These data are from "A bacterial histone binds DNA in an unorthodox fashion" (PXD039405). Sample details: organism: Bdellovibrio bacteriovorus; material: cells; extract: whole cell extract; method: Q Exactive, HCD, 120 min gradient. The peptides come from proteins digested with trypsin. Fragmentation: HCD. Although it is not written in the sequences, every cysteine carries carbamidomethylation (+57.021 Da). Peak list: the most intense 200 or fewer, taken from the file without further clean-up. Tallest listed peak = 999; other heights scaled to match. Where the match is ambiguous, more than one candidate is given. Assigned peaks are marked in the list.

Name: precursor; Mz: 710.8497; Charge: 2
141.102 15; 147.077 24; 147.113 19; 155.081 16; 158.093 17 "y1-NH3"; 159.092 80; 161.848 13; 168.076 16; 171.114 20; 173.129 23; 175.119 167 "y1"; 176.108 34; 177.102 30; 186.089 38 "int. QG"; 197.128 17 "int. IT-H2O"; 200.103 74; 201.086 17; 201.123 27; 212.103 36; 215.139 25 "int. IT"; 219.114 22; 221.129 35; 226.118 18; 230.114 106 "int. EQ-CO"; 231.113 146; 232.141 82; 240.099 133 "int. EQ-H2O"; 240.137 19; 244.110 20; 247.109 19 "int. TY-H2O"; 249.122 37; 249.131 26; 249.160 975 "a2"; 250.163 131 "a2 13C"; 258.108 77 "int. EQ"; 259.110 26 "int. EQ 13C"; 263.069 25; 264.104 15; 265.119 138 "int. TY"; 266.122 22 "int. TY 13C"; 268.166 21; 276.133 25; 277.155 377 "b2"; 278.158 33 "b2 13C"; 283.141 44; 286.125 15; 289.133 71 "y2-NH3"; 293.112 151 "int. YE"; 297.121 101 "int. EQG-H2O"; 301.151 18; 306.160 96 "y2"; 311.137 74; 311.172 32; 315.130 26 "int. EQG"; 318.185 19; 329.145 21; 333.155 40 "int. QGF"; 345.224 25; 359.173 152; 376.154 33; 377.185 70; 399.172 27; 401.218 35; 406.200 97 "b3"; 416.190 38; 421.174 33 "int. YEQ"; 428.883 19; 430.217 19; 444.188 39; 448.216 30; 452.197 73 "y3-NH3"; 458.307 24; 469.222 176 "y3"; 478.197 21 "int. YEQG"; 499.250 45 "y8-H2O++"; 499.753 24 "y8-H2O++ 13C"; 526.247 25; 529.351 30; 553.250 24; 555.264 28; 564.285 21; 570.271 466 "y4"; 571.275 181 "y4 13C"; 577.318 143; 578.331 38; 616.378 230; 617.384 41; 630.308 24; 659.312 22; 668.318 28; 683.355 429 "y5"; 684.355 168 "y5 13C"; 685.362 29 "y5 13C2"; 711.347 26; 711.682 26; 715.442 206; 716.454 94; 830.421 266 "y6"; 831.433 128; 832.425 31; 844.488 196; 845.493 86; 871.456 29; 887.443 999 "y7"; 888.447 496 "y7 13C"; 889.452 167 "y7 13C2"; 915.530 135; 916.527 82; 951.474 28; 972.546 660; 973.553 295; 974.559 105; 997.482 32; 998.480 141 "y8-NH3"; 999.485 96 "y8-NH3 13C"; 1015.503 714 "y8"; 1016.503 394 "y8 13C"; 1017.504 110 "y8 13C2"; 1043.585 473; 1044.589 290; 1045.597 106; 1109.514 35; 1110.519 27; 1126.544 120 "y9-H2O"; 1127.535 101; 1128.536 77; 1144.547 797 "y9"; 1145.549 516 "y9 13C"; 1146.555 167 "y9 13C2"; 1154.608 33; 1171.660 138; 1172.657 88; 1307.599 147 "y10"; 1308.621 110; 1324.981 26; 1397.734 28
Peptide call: LYEQGFITYMR, 99%
Elemental formula: C66H97N15O18S; Calculated mass: 1419.6857 Da; Error: -0.6 ppm; Cleavages seen: 10 of 10; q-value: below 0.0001; Observed mass: 1419.685 Da; Order taken from the database: none
Apparently also in the isolation window: FTQAGAEVSALLGR, charge 2, m/z 710.38; its peaks: 232.141 is y2, 249.122 is b2, 345.224 is y3, 377.185 is b3, 448.216 is b4, 458.307 is y4, 616.378 is y6, 715.442 is y7, 844.488 is y8, 915.530 is y9, 972.546 is y10, 1043.585 is y11